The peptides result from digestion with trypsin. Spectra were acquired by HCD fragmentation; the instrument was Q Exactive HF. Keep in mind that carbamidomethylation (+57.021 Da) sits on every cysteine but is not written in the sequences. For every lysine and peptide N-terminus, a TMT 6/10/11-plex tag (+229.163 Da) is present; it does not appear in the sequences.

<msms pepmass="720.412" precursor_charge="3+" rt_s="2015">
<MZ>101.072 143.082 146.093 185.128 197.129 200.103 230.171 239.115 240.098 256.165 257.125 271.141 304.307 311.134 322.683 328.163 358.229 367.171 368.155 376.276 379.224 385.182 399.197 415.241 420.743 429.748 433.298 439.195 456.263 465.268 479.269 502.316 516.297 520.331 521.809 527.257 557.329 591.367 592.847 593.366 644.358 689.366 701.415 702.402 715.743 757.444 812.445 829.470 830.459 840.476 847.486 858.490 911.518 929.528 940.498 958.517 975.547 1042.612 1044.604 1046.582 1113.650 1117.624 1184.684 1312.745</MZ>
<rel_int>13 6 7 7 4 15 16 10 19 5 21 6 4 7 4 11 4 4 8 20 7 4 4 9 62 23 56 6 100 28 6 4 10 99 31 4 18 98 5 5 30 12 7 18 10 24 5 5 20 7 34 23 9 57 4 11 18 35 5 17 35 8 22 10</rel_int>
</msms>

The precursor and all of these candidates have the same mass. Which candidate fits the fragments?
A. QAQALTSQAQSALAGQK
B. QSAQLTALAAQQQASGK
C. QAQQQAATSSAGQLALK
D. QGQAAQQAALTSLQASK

B, sequence QSAQLTALAAQQQASGK.

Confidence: 99%
Peaks accounted for: y3 520.331, y4 591.367, b7 929.528, y2 433.298, b8 1042.612, b9 1113.650, y6 847.486, b4 644.358, b5 757.444, b6 858.490, b10 1184.684, internal-QQ 257.125, y1 376.276, y6-NH3 830.459, y5-NH3 702.402, y7 975.547, y8 1046.582, whole tag 230.171, internal-AQ 200.103, Imm-Q 101.072, y7-NH3 958.517, internal-AQQ 328.163, b3 516.297, b11 1312.745, b7-H2O 911.518, y6-H2O++ 415.241, y9 1117.624, internal-AL 185.128, b6-H2O 840.476, y5-H2O 701.415, internal-AA 143.082, y7-H2O++ 479.269, internal-AAQ 271.141, internal-ALA 256.165, y6-H2O 829.470, internal-AAQQ 399.197, b1 358.229, y3-H2O 502.316, internal-QQQ 385.182